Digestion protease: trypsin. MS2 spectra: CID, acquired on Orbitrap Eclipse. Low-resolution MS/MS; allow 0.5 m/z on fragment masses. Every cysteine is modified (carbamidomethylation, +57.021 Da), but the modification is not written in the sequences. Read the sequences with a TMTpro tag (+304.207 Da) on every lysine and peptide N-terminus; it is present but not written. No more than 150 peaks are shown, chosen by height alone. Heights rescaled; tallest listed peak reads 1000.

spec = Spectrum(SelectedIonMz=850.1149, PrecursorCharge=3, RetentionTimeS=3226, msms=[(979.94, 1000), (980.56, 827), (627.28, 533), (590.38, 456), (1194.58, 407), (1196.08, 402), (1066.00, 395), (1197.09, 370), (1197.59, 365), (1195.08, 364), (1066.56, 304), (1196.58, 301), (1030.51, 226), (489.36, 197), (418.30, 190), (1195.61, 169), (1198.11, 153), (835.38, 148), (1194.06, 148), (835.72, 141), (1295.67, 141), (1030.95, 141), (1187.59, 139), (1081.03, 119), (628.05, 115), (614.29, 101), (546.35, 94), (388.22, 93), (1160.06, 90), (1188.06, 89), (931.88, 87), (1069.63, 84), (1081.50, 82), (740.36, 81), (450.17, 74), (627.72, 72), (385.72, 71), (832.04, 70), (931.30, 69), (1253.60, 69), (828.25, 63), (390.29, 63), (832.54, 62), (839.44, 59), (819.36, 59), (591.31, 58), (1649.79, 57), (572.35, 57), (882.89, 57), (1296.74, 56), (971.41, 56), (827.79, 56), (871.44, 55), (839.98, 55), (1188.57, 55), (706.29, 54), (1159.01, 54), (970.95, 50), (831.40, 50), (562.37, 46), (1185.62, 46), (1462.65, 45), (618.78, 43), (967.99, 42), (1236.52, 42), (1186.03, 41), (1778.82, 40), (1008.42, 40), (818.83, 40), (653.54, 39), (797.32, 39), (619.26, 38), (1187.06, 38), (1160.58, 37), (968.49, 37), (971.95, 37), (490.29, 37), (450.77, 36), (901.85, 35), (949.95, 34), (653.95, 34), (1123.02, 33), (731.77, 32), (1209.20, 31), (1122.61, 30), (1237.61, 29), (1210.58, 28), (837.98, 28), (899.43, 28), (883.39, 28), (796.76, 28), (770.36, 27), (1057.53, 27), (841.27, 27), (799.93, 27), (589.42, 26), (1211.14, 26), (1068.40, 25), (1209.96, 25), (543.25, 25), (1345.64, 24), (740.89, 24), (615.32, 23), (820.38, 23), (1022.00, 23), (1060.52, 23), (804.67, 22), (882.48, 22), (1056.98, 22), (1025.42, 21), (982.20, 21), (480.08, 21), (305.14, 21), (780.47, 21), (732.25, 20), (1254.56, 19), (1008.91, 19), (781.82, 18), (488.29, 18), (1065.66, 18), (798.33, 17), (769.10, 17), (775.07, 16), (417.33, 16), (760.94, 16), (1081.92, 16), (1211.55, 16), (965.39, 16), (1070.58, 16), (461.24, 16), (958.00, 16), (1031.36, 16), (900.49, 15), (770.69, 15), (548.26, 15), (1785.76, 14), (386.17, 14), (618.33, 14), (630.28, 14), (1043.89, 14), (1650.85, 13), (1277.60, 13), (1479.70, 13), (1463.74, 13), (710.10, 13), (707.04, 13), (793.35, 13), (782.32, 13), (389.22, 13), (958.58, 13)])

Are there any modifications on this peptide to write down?
None to report.

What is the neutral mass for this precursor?
The value is 2547.323 Da, the product of (m/z − 1.00728) and 3.

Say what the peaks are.
388.22	y4
614.29	y6
770.36	y7
899.43	y8
1253.60	y12
627.28	y12++
740.36	y14++
839.44	y16++
882.89	y17++
931.88	y18++
979.94	y19++
1030.51	y20++
1066.00	y21++
418.30	b1
489.36	b2
590.38	b3
871.44	b6
968.49	b7
1069.63	b8
1295.67	b10
1649.79	b14
1778.82	b15
967.99	b16++
1081.03	b18++
1187.59	b21++
572.35	b3-H2O
390.29	a1
562.37	a3
389.22	y4 13C
490.29	b2 13C
591.31	b3 13C
615.32	y6 13C
900.49	y8 13C
1070.58	b8 13C
1254.56	y12 13C
1296.74	b10 13C
1650.85	b14 13C

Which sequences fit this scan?
1) LATPPSPTPEPAGEERPEAAAR - 99%

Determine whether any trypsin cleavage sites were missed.
No missed cleavages.

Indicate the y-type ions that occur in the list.
y4, y6, y7, y8, y12, y14, y16, y17, y18, y19, y20 and y21.

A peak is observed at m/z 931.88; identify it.
m/z: 931.88 | Ion: y18++ | Description: the last 18 residues (PSPTPEPAGEERPEAAAR), charge 2+

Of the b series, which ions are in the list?
b1, b2, b3, b6, b7, b8, b10, b14, b15, b16, b18 and b21.